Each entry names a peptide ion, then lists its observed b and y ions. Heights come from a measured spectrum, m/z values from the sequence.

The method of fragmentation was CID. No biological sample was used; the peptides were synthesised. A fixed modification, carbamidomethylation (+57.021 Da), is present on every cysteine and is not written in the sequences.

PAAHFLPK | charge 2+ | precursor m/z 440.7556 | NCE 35
147.11	80	y1
169.10	180	b2
240.13	90	b3
244.17	559	y2
262.63	60	b5(2+)
319.18	60	b6(2+)
321.19	60	y5(2+)
356.71	170	y6(2+)
357.25	150	y3
367.70	70	b7(2+)
377.19	140	b4
392.23	220	y7(2+)
504.32	180	y4
524.26	190	b5
637.35	999	b6
641.38	240	y5
712.41	619	y6
734.40	120	b7
783.45	240	y7

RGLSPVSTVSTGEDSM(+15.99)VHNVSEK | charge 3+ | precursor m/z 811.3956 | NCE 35
305.69	59	b6(2+)
327.21	59	b3
357.18	235	y6(2+)
363.19	411	y3
414.25	176	b4
449.26	118	b9(2+)
462.26	353	y4
480.23	118	y8(2+)
492.78	176	b10(2+)
523.75	411	y9(2+)
543.30	118	b11(2+)
571.81	118	b12(2+)
576.30	881	y5
581.26	235	y10(2+)
610.37	353	b6
645.79	235	y11(2+)
674.30	294	y12(2+)
693.85	118	b14(2+)
697.40	588	b7
713.36	823	y6
724.82	823	y13(2+)
737.36	353	b15(2+)
768.34	705	y14(2+)
798.45	353	b8
860.41	59	b17(2+)
868.39	118	y16(2+)
897.52	999	b9
928.94	470	b18(2+)
959.46	176	y8
961.44	118	y18(2+)
984.55	235	b10
985.97	588	b19(2+)
1009.97	118	y19(2+)
1035.50	823	b20(2+)
1046.49	176	y9
1079.02	353	b21(2+)
1085.59	411	b11
1110.03	118	y21(2+)
1142.62	176	b12
1143.54	823	b22(2+)
1161.52	353	y10
1271.66	235	b13
1290.56	118	y11
1347.58	294	y12
1386.69	353	b14
1448.63	59	y13
1535.66	176	y14

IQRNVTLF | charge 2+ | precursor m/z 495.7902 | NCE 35
166.09	220	y1
242.15	60	b2
279.17	270	y2
356.71	140	b6(2+)
380.22	110	y3
398.25	150	b3
413.25	999	b7(2+)
439.25	40	y7(2+)
479.29	30	y4
512.29	20	b4
593.33	20	y5
611.36	230	b5
712.41	589	b6
749.43	130	y6
825.49	440	b7
877.49	20	y7

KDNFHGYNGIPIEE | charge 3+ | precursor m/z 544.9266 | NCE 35
277.10	40	y2
487.24	190	y4
488.72	60	b8(2+)
517.23	20	b9(2+)
573.77	360	b10(2+)
622.30	20	b11(2+)
678.84	490	b12(2+)
743.36	999	b13(2+)
752.84	20	y13(2+)

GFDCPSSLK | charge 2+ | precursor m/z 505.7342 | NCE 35
147.11	10	y1
205.10	250	b2
260.20	30	y2
320.12	180	b3
346.18	20	y6(2+)
347.23	60	y3
403.69	290	y7(2+)
434.26	20	y4
477.22	70	y8(2+)
480.15	210	b4
531.31	460	y5
664.24	40	b6
691.34	370	y6
751.27	20	b7
806.37	999	y7
864.36	80	b8

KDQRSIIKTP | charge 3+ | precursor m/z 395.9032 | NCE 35
116.07	120	y1
217.12	100	y2
244.13	240	b2
345.21	20	y3
364.71	20	b6(2+)
421.25	40	b7(2+)
471.79	839	y8(2+)
485.30	999	b8(2+)
528.29	40	b4
529.30	280	y9(2+)
535.82	779	b9(2+)
841.49	100	b7

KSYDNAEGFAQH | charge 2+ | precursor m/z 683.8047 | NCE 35
216.13	20	b2
284.14	60	y2
344.66	10	y6(2+)
355.17	300	y3
379.20	20	b3
433.19	30	b8(2+)
494.22	440	b4
494.71	100	y9(2+)
502.24	110	y4
506.72	20	b9(2+)
542.24	70	b10(2+)
559.26	549	y5
576.24	120	y10(2+)
606.27	60	b11(2+)
608.27	80	b5
619.76	90	y11(2+)
688.30	20	y6
759.34	210	y7
808.35	280	b7
865.37	50	b8
873.38	719	y8
988.41	120	y9
1012.44	270	b9
1083.47	340	b10
1151.48	180	y10
1211.53	999	b11
1238.51	400	y11